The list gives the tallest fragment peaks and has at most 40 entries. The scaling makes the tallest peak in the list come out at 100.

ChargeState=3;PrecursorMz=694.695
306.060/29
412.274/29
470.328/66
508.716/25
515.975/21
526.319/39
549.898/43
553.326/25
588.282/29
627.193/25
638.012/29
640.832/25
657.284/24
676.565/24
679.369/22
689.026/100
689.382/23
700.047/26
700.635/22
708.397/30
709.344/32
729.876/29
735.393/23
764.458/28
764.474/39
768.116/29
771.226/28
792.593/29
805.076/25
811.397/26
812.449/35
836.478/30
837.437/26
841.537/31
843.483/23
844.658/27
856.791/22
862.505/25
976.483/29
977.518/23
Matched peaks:
764.47  y6
709.34  b13 2+
689.03  prec-NH3 3+
Candidate: ESKDQLSEDASKVITYLR, probability 0.60
Precursor neutral mass: 2081.063 Da

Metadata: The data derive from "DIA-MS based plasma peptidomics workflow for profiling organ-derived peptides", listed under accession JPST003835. Biological source: Mus musculus. Sample conditions: material: cerebellum; extract: endogenous peptide extract. Data were acquired on peptides that had not been treated with a protease. The instrument was timsTOF HT.